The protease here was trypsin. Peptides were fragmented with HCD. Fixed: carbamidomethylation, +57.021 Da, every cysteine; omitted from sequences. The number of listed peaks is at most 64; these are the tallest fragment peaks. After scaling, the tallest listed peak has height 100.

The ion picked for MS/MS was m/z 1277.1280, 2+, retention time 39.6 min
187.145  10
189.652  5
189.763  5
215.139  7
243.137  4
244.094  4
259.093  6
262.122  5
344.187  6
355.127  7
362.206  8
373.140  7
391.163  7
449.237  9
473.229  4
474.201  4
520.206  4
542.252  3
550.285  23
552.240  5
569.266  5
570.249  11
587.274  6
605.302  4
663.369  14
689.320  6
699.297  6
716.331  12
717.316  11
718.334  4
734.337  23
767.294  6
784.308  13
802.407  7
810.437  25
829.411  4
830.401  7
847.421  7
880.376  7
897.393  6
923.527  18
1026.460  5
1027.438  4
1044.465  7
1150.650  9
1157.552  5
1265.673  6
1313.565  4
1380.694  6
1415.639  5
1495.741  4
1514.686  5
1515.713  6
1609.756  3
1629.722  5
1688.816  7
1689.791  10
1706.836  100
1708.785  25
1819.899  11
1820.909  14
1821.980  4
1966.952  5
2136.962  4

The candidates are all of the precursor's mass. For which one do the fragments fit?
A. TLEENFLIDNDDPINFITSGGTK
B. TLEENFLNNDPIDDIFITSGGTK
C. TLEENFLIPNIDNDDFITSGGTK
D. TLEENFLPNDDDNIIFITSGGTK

Candidate D.

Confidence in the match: very strong, 99%
Identified fragments: 1706.84 [y16]; 810.44 [y8]; 550.29 [y6]; 734.34 [b6]; 923.53 [y9]; 663.37 [y7]; 1820.91 [y17 isotope]; 716.33 [b6-H2O]; 570.25 [b5-NH3]; 1819.90 [y17]; 717.32 [b6-NH3]; 187.15 [a2]; 1689.79 [y16-NH3]; 449.24 [y5]; 1150.65 [y11]; 362.21 [y4]; 215.14 [b2]; 830.40 [b7-NH3]; 1688.82 [y16-H2O]; 847.42 [b7]; 391.16 [internal ENF]; 587.27 [b5]; 1265.67 [y12]; 1380.69 [y13]; 259.09 [internal EE]; 344.19 [b3]; 569.27 [b5-H2O]; 1966.95 [y18]; 829.41 [b7-H2O]; 520.21 [internal EENF]; 473.23 [b4]; 1495.74 [y14]; 243.14 [internal LE]; 244.09 [internal EN]; 1609.76 [y15]